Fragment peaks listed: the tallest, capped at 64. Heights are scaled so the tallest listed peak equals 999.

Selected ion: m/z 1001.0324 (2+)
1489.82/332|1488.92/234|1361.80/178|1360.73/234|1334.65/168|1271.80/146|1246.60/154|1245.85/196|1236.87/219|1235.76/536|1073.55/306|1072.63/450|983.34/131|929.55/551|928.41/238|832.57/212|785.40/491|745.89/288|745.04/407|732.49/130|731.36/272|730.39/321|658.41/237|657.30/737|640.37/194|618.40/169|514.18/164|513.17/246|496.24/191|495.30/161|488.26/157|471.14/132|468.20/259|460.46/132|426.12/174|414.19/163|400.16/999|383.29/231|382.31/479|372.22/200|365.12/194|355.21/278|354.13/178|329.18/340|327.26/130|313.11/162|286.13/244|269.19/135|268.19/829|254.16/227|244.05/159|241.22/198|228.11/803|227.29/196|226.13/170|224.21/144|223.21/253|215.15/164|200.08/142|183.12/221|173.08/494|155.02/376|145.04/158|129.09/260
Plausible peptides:
1. ATLNLPGVYASEKPC[+57.0215]RPK - 99%
Theoretical neutral mass: 2000.0513 Da
Backbone bonds with an ion: 9 of 17
Precursor neutral mass: 2000.050 Da
Order not fixed by the main ion series: A1-T2, N4-L5, P6-G7, A10-E12, P14-R16, P17-K18
Ion assignments: 244.05 is y2; 657.30 is y5; 785.40 is y6; 1072.63 is y9; 1235.76 is y10; 618.40 is y10^2; 1334.65 is y11; 745.04 is y13^2; 173.08 is b2; 286.13 is b3; 513.17 is b5; 929.55 is b9; 129.09 is y1-H2O; 226.13 is y2-H2O; 640.37 is y5-NH3; 155.02 is b2-H2O; 268.19 is b3-H2O; 495.30 is b5-H2O; 496.24 is b5-NH3; 145.04 is a2; 372.22 is a4; 382.31 is y3-H2O or b4-H2O; 400.16 is b4 or y3; 658.41 is y5 iso1; 1073.55 is y9 iso1; 1236.87 is y10 iso1

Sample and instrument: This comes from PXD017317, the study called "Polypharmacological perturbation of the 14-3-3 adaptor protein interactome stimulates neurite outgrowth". The sample was taken from Rattus norvegicus. Sample details: material: cortical neuron lysate; time: 7 days in vitro; extract: GST-14-3-3 epsilon pull-down. Proteolysis: trypsin. Instrument: Orbitrap Fusion. Fragments were measured at unit resolution, so match them within 0.5 m/z.